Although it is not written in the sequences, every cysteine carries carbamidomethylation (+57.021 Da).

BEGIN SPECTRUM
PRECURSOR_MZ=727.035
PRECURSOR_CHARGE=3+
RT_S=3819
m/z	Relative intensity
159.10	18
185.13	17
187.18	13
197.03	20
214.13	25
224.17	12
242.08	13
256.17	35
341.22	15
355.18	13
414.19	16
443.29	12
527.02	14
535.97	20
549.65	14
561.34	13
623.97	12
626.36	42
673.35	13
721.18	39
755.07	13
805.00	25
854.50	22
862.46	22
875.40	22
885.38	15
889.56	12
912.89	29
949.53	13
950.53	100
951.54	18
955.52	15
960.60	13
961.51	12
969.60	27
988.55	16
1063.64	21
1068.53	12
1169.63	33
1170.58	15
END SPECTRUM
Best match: QLLTDFCTHLPNLPDSTAK(+8) [99%]
Elemental formula: C89[13C]6H151N23[15N]2O31S; Theoretical neutral mass: 2178.0871 Da; Source protein: COP9 signalosome complex subunit 4 (COPS4, Q9BT78); Position in protein: 64-82; Protein's organism: Homo sapiens; Neutral mass: 2178.083 Da
Fragment matches: y(9) = 950.53, y(6) = 626.36, y(16)^2 = 912.89, y(17)^2 = 969.60, a(2) = 214.13, y(14)^2 = 805.00, y(15)^2 = 862.46, y(10) = 1063.64, y(9) M+1 = 951.54, y(4) = 414.19, b(2) = 242.08, b(3) = 355.18, y(17)-18^2 = 960.60, b(2)-18 = 224.17

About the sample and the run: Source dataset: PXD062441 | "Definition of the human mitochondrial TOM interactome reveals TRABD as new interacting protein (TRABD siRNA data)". The specimen is from Homo sapiens. The sample: strain: HEK293 Flp-In T-REx; material: whole cell lysate; medium: SILAC DMEM high glucose with 10% dialyzed FBS; time: 72 h after siRNA transfection; silac mix: TRABD siRNA versus non-targeting siRNA. The proteins had been digested by trypsin. The peptide ions were fragmented by HCD; the mass spectrometer was Orbitrap Ascend. Expect fragment mass errors of up to 0.5 m/z.